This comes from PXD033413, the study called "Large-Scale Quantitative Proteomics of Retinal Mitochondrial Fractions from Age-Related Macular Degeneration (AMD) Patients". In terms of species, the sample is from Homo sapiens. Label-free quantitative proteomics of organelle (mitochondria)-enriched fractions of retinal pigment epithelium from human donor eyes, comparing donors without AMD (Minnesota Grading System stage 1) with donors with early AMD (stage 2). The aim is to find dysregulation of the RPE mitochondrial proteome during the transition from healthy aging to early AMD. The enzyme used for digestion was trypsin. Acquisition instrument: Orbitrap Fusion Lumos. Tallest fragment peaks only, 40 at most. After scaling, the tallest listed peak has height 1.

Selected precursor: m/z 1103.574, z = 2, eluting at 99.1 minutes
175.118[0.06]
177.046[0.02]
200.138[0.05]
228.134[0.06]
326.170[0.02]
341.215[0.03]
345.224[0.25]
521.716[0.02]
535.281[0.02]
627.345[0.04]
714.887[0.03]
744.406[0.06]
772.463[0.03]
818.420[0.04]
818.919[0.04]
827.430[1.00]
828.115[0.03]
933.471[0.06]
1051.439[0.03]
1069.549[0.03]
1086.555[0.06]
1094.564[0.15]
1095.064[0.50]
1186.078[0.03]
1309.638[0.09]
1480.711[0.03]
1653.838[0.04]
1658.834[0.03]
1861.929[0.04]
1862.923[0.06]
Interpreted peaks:
y1 175.118
y3 345.224
y6 744.406
y10 1086.555
y15 1653.838
y15²⁺ 827.430
y17²⁺ 933.471
b2 228.134
b3 341.215
b17 1861.929
y10-NH3 1069.549
y15-H2O²⁺ 818.420
y15-NH3²⁺ 818.919
b5-H2O 535.281
a2 200.138
precursor-H2O²⁺ 1094.564
precursor-NH3²⁺ 1095.064
internal-LPD 326.170
b17 13C 1862.923
Sequence: QVLPDPEVLEAVGDRQDGLR
Confidence in the match: 90%
Molecular formula: C94H156N28O33
Monoisotopic mass: 2205.1390 Da
Matched intensity: 87%
Backbone bonds with an ion: 7 of 19
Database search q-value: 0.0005
Observed mass: 2205.133 Da